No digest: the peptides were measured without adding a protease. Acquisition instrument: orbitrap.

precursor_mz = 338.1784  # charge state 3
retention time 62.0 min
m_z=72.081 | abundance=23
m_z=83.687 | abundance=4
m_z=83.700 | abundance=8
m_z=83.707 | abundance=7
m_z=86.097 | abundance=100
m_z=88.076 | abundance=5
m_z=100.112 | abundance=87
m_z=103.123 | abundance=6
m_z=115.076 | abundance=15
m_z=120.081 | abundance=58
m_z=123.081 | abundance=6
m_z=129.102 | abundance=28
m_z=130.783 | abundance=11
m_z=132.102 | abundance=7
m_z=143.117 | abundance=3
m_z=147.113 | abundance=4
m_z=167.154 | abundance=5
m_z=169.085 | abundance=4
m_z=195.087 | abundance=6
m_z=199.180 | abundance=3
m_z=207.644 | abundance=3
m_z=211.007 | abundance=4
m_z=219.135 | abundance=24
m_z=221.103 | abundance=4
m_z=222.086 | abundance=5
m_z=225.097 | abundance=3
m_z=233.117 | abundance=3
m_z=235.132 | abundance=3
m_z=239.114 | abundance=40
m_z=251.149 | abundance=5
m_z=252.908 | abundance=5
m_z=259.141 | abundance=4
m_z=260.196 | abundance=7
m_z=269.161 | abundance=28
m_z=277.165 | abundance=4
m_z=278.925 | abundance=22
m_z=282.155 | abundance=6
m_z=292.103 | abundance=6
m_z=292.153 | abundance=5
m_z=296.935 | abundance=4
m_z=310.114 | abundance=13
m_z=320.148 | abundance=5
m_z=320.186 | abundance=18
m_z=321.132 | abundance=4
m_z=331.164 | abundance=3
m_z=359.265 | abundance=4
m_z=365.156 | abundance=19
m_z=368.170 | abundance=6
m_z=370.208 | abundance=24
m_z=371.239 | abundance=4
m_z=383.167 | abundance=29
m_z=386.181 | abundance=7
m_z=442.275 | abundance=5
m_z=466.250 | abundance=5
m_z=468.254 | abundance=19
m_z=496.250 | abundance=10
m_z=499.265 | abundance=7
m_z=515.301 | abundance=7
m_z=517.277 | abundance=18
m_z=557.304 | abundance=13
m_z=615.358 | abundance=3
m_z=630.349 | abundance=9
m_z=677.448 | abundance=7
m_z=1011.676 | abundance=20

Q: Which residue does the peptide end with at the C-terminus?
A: Leucine or isoleucine, written L/I.

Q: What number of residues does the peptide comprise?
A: 9 residues long.

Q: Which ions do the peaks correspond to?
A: y1+ 132.102, y2+ 269.161, y3+ 370.208, y4+ 517.277, y4++ 259.141, b2+ 239.114, b4+ 383.167, b5+ 496.250, y2-H2O+ 251.149, y4-H2O+ 499.265, b2-H2O+ 221.103, b4-H2O+ 365.156, a5+ 468.254, HS internal 225.097, FTH-H2O internal 368.170, FTH internal 386.181, L/I immonium 86.097, F immonium 120.081

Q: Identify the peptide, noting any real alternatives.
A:
1) THSGLFTHL	near certain

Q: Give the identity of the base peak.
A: The peak at m/z 86.097 belongs to L/I immonium, i.e. the immonium ion of leucine or isoleucine.